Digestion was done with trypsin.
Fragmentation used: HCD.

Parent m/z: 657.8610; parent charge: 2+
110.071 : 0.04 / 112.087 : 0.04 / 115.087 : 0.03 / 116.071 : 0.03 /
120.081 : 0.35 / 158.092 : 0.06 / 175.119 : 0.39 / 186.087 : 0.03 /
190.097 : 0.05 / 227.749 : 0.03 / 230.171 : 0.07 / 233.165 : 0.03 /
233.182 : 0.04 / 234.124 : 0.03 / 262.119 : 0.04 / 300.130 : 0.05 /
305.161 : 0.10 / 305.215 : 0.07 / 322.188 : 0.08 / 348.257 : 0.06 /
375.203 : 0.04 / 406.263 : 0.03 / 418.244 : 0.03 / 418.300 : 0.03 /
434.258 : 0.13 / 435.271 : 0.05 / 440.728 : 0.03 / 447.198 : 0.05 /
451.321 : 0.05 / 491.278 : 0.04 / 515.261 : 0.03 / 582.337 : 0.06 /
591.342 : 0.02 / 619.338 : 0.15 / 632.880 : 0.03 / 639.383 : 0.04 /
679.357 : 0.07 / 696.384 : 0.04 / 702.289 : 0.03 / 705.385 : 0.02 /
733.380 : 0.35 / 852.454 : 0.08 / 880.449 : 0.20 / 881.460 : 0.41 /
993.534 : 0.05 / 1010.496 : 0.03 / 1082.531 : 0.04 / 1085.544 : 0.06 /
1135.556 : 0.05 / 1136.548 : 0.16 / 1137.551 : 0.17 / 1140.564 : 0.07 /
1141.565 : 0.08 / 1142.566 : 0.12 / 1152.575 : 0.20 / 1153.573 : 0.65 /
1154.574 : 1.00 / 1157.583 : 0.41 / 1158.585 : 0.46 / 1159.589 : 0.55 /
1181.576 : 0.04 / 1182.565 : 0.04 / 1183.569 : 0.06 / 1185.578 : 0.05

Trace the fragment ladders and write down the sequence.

Neutral precursor mass: 1313.707 Da, from m/z 657.8610 at charge 2+.

y series, reading in from the C-terminus, initial value water plus a proton (19.018):
y1 175.119: +156.101 = R
y2 322.188: +147.069 = F
y3 435.271: +113.083 = L/I
y4 582.337: +147.066 = F
y5 696.384: +114.047 = N
y7 881.460: +185.076 = a mass that would fit A + N, or G + Q
Beyond the last y ion, up to the whole peptide (MH+): 433.25 = E with the terminal +304.21

b ladder, read from the N-terminal end, beginning with a proton (1.007):
b1 434.258: +433.251 = E with the terminal +304.21
b2 491.278: +57.020 = G
b3 619.338: +128.060 = Q
b4 733.380: +114.042 = N
b5 880.449: +147.069 = F
b6 993.534: +113.085 = L/I
Final b -> MH+ less water: 303.17 = a mass that would fit F + R

Answer: the peptide is (tmtpro)-EGQNFIFR, with calculated mass 1313.705 Da. Note that the steps do not separate L from I.

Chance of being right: 99%
Peak identities: [(881.460, "y(7)"), (175.119, "y(1)"), (120.081, "imm F"), (733.380, "b(4)"), (880.449, "b(5)"), (619.338, "b(3)"), (434.258, "b(1)"), (305.161, "y(2)-NH3"), (852.454, "a(5)"), (322.188, "y(2)"), (679.357, "y(5)-NH3"), (305.215, "tag ion"), (582.337, "y(4)"), (158.092, "y(1)-NH3"), (447.198, "internal-GQNF"), (300.130, "internal-GQN"), (993.534, "b(6)"), (435.271, "y(3)"), (696.384, "y(5)"), (112.087, "imm R-NH3"), (375.203, "internal-NFI"), (491.278, "b(2)"), (406.263, "a(1)"), (418.244, "y(3)-NH3"), (705.385, "a(4)"), (591.342, "a(3)")]